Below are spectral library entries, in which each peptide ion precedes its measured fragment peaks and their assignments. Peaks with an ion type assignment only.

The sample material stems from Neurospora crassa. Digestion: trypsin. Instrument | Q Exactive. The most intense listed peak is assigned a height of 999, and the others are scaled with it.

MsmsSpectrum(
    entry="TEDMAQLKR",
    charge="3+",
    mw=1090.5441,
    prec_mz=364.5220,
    mz_values=[101.0710,101.1080,102.0550,104.0530,112.0870,158.0930,175.1190,203.1030,231.0960,264.1690,286.1870,303.2140,308.2000,373.7210,416.2970,527.3320,544.3570,598.3680,615.3960,746.4350],
    intensity_values=[329,77,348,273,123,138,999,454,81,91,77,265,80,84,391,112,589,121,736,121],
    label=["Q immonium","K immonium","E immonium","M immonium","R-NH3 immonium","y1-NH3","y1","a2","b2","y4-NH3++","y2-NH3","y2","y5++","y6++","y3","y4-NH3","y4","y5-NH3","y5","y6"]
)
Probability correct: 0.99

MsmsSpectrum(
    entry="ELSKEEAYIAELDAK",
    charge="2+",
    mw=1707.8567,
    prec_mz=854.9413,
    mz_values=[102.0560,129.1030,130.0870,136.0760,147.1130,198.1240,200.1400,201.0870,201.1240,215.1390,216.1340,218.1500,225.1240,243.1340,259.0940,312.1570,314.1710,327.1670,330.1320,333.1770,345.1770,348.1940,364.1530,429.1990,446.2620,477.2350,493.1960,569.2930,575.3050,587.3020,646.3410,698.3380,716.3500,759.4280,769.3750,787.3890,845.9310,922.4880,950.4480,993.5280,1063.5320,1122.5720,1251.6130],
    intensity_values=[49,999,153,162,235,86,79,104,36,342,415,503,64,87,48,77,90,57,52,231,44,40,40,60,211,64,41,168,131,80,257,51,37,125,44,52,37,120,75,155,40,141,143],
    label=["a1","y1-H2O","y1-NH3","Y immonium","y1","int(SK-H2O)","y2-H2O","int(EA)","y2-NH3","a2","int(SK)","y2","b2-H2O","b2","int(EE)","b3-H2O","int(IAE)","int(SKE-H2O)","int(EEA)","y3","int(SKE)","int(AYI)","int(EAY)","int(AELD)","y4","int(EAYI)","int(EEAY)","b5-H2O","y5","b5","y6","b6-H2O","b6","y7","b7-H2O","b7","prec-H2O++","y8","b8","y9","b9","y10","y11"]
)
Probability correct: 0.90